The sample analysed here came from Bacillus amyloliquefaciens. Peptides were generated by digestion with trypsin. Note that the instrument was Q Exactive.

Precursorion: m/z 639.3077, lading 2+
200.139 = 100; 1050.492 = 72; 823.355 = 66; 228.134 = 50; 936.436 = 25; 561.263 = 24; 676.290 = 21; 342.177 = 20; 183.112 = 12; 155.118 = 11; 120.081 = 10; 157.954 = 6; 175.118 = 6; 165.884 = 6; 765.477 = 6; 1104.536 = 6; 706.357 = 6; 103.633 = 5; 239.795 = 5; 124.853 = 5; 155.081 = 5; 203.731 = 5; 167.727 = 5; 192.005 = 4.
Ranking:
1. NINIFDEQER - very high
Molecular formula: C54H84N16O20
Theoretical neutral mass: 1276.6048 Da
Order not fixed by the main ion series: N1-I2, E7-E9
Labelled peaks:
175.118	y1+
561.263	y4+
676.290	y5+
823.355	y6+
936.436	y7+
1050.492	y8+
228.134	b2+
342.177	b3+
200.139	a2+
120.081	F immonium